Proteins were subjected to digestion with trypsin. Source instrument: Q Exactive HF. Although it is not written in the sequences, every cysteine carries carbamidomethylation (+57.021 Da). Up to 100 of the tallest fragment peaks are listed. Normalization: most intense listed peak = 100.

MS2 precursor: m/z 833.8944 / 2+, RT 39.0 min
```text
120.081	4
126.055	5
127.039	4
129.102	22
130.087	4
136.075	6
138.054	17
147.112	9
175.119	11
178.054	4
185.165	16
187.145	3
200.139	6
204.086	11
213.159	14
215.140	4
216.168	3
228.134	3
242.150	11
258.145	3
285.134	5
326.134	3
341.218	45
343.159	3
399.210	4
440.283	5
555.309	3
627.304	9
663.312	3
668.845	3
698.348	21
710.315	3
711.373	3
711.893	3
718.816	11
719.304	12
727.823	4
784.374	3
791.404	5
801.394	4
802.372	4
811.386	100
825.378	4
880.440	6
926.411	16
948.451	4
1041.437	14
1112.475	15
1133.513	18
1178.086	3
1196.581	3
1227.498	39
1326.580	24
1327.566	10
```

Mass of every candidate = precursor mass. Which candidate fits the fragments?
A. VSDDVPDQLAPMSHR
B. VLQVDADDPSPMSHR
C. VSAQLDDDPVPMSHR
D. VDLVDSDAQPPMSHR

Select B (VLQVDADDPSPMSHR). Count of matched b and y ions: 5 for A, 14 for B, 5 for C and 4 for D.

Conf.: almost certain
Fragment assignments:
y1	175.119
a2	185.165
internal QV-CO	200.139
b2	213.159
internal QV	228.134
internal LQ	242.150
b3	341.218
internal QVD	343.159
y3	399.210
b4	440.283
b5	555.309
y5	627.304
y13-H2O^2	718.816
y13-NH3^2	719.304
y13^2	727.823
y7	811.386
precursor-NH3^2	825.378
y8	926.411
y9	1041.437
y10	1112.475
y11	1227.498
y12	1326.580